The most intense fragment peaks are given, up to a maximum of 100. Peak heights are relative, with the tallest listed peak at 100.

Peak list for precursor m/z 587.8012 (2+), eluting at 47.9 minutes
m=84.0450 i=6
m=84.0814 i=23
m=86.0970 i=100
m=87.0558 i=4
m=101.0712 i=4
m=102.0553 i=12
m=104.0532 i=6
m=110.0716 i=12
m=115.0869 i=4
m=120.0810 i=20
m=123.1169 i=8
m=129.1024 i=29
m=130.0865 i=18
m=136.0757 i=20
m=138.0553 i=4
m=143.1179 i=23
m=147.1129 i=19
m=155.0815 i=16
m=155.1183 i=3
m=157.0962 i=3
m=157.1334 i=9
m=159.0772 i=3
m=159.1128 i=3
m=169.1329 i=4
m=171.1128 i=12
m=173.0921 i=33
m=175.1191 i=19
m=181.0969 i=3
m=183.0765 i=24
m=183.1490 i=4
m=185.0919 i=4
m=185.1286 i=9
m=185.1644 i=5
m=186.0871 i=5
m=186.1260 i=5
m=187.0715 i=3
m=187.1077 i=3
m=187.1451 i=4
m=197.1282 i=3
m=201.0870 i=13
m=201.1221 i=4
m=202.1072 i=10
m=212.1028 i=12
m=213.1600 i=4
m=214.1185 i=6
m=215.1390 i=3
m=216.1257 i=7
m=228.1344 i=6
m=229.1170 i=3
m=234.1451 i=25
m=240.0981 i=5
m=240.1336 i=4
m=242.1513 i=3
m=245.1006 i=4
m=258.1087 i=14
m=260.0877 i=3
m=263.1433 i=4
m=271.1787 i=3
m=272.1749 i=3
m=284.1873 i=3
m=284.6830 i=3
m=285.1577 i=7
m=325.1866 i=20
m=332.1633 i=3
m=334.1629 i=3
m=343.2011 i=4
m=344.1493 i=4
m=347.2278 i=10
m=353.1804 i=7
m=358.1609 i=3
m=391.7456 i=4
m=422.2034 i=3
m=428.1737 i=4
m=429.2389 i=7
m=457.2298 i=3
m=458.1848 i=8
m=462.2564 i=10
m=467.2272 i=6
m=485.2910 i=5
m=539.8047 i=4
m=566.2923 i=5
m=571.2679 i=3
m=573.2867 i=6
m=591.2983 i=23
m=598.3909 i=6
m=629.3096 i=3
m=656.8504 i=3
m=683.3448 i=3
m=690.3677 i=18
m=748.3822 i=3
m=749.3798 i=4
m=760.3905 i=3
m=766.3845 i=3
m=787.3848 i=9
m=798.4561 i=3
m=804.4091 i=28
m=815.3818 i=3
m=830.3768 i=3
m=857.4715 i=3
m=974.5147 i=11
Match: EAGLNVEDISK
ID confidence: 99%
Could also be: none found
Modified residues: none | Formula: C49H83N13O20 | Precursor error: +0.1 ppm | Explained intensity: 60% | Order not shown by the fragments: E1-A2
Labelled peaks: 86.10 is immonium L/I; 173.09 is a2+; 129.10 is y1-H2O+; 804.41 is y7+; 234.15 is y2+; 183.08 is b2-H2O+; 591.30 is y5+; 143.12 is int(GL-CO); 84.08 is immonium K-NH3; 147.11 is y1+; 130.09 is y1-NH3+; 690.37 is y6+; 258.11 is b3+; 201.09 is b2+; 102.06 is a1+; 171.11 is int(GL); 974.51 is y9+; 462.26 is y4+; 347.23 is y3+; 787.38 is y7-NH3+; 458.18 is int(NVED); 353.18 is b4-H2O+; 285.16 is int(GLN); 214.12 is int(NV); 84.05 is immonium E-H2O; 228.13 is int(LN); 573.29 is y5-H2O+; 467.23 is b5-H2O+; 566.29 is b6-H2O+; 240.10 is b3-H2O+; 201.12 is int(IS); 87.06 is immonium N; 229.12 is int(VE); 358.16 is int(EDI); 242.15 is int(AGL); 457.23 is int(VEDI)

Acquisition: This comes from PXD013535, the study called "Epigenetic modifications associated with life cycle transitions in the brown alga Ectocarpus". This one is from Ectocarpus siliculosus. Sample details: strain: Ec32; material: histones from isolated nuclei; extract: acid-extracted histones, SDS-PAGE gel band, protease digest. Digestion: trypsin. Acquisition: HCD on Q Exactive HF-X.